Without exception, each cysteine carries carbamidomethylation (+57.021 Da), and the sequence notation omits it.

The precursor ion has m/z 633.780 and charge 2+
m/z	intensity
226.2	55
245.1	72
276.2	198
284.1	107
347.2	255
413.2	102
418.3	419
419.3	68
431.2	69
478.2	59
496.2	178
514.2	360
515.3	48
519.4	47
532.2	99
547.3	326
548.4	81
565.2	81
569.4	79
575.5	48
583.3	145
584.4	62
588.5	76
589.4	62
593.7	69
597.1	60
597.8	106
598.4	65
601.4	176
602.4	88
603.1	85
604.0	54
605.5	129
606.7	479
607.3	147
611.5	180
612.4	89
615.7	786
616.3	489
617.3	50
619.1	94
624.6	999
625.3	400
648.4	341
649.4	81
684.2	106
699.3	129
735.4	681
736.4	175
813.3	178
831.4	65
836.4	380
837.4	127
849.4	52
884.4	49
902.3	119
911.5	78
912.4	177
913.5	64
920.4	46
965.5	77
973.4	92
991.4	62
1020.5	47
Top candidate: EGDETSTEAATR - 99%
Chemical formula: C48H79N15O25
Monoisotopic mass: 1265.5372 Da
Observed mass: 1265.545 Da
Termini: one end was not made by the enzyme
Fragment matches: {"276.2": "y2", "284.1": "b3-H2O", "347.2": "y3", "413.2": "b4-H2O", "418.3": "y4", "419.3": "y4 isotope", "431.2": "b4", "514.2": "b5-H2O", "515.3": "b5-H2O isotope", "532.2": "b5", "547.3": "y5", "548.4": "y5 isotope", "569.4": "y11^2", "619.1": "b6", "624.6": "precursor-H2O^2", "648.4": "y6", "649.4": "y6 isotope", "735.4": "y7", "736.4": "y7 isotope", "831.4": "b8-H2O", "836.4": "y8", "837.4": "y8 isotope", "849.4": "b8", "902.3": "b9-H2O", "920.4": "b9", "965.5": "y9", "973.4": "b10-H2O", "991.4": "b10"}

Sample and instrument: Conditions of this sample: run type: standard; material: synthetic tryptic peptide pool. Fragment spectra were generated by CID and measured on Orbitrap Fusion ETD. Expect fragment mass errors of up to 0.5 m/z. Source: synthetic peptides.